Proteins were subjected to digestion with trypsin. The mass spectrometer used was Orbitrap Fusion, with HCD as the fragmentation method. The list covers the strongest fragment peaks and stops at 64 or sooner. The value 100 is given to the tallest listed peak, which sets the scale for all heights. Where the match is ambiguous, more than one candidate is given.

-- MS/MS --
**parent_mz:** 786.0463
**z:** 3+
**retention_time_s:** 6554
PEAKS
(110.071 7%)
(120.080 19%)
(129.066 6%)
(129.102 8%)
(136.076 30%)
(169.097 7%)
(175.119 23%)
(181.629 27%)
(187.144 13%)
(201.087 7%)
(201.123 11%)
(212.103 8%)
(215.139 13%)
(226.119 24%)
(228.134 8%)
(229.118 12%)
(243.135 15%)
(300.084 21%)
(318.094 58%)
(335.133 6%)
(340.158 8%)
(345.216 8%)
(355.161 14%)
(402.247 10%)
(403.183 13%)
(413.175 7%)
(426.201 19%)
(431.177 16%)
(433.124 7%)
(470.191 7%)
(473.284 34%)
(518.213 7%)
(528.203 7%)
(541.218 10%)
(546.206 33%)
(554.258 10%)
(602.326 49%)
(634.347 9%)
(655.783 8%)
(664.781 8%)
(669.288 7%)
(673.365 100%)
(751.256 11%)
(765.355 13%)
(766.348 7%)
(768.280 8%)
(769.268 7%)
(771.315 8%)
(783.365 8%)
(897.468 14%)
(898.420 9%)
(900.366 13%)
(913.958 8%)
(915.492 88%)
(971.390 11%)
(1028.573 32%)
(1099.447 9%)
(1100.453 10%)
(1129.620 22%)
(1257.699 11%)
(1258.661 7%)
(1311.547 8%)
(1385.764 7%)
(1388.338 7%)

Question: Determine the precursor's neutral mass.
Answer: The expression (m/z − 1.00728) × 3 evaluates to 2355.117 Da.

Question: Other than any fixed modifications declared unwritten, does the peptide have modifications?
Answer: Yes, the peptide bears deamidation on N1.

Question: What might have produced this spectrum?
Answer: N(+0.98)SDIDPQEAQQTLEIAEANLR
How sure: 0.98

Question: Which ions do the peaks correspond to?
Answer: 673.365 [y6], 915.492 [y8], 318.094 [b3], 602.326 [y5], 473.284 [y4], 546.206 [b5], 1028.573 [y9], 226.119 [PQ internal], 175.119 [y1], 1129.620 [y10], 300.084 [b3-H2O], 426.201 [PQEA internal], 431.177 [b4], 243.135 [LE internal], 897.468 [y8-H2O], 355.161 [PQE internal], 900.366 [b8], 403.183 [a4], 187.144 [TL-CO internal], 215.139 [TL internal], 229.118 [DI internal], 1257.699 [y11], 201.123 [DI-CO internal], 971.390 [b9], 402.247 [y3], 554.258 [PQEAQ internal], 1100.453 [b10 13C], 1099.447 [b10], 771.315 [b7], 1311.547 [b12-NH3], 228.134 [NL internal], 518.213 [a5], 201.087 [EA internal], 470.191 [DPQE internal], 528.203 [b5-H2O]